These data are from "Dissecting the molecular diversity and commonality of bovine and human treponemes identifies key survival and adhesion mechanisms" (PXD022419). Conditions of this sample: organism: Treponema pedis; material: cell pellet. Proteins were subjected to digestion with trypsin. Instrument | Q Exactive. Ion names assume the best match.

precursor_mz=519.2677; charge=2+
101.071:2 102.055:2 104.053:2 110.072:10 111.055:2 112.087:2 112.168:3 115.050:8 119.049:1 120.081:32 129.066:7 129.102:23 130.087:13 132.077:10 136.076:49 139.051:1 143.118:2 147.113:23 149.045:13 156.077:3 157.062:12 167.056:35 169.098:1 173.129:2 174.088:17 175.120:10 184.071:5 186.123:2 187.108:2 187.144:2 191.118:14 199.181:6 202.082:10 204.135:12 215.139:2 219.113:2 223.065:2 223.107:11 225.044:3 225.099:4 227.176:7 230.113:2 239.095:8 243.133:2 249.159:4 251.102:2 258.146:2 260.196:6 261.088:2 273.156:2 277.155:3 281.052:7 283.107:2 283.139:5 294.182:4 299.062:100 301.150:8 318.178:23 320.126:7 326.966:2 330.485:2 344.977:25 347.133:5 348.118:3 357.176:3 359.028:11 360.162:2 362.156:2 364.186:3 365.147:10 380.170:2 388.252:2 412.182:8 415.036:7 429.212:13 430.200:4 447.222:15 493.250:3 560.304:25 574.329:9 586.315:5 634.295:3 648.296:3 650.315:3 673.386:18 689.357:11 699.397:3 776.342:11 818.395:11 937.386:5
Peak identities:
147.113  y1 +K
204.135  y2 +G
318.178  y3 +N
447.222  y4 +E
560.304  y5 +I
673.386  y6 +L
202.082  b2 +NS
365.147  b3 +Y
129.102  y1-H2O
130.087  y1-NH3
186.123  y2-H2O
187.108  y2-NH3
301.150  y3-NH3
429.212  y4-H2O
184.071  b2-H2O
347.133  b3-H2O
348.118  b3-NH3
174.088  a2
357.176  int. IEN
364.186  int. SYL
102.055  imm(E)
136.076  imm(Y)
Peptide call: NSYLIENGK
Conf.: secure
Mods: none
Molecular formula: C45H72N12O16
Calculated monoisotopic mass: 1036.5189 Da
Precursor error: +1.9 ppm
Explained intensity: 36%
Backbone bonds with an ion: 7 of 8
Order taken from the database: N1-S2